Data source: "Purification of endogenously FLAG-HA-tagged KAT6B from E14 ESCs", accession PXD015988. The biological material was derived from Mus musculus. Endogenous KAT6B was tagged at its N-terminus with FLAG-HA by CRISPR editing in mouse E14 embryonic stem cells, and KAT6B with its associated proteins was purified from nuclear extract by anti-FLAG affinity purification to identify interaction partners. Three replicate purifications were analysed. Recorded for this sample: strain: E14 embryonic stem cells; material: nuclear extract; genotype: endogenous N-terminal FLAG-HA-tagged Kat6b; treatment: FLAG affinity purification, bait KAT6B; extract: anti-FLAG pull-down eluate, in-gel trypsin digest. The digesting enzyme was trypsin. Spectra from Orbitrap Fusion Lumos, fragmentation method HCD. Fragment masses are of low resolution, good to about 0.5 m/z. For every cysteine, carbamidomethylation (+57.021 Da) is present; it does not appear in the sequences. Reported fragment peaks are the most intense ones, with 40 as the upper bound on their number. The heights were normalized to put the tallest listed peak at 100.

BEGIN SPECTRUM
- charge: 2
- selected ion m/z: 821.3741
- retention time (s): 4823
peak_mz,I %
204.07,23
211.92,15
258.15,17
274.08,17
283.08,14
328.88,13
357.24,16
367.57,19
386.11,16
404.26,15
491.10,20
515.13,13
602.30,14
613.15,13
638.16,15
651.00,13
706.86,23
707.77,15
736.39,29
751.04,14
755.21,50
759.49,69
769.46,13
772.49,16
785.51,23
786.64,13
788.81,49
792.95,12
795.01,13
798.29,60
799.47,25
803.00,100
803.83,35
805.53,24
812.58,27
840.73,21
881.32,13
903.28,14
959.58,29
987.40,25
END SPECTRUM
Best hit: EAGAGESEICFSSLGK
Probability: 0.99
Modified residues: only the fixed ones
Molecular formula: C68H108N18O27S
Calculated mass: 1640.7352 Da
Mass error: -0.9 ppm
Explained intensity: 25%
Bond coverage: 9 of 15
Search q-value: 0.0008
Measured neutral mass: 1640.734 Da
Order taken from the database: E1-G3, A4-G5, E8-I9, S13-L14, G15-K16
What each peak is: y2 at 204.07, b3 at 258.15, b5 at 386.11, y4 at 404.26, y5 at 491.10, b6 at 515.13, b7 at 602.30, y6 at 638.16, y7 at 798.29, y7 13C at 799.47, precursor-H2O^2+ at 812.58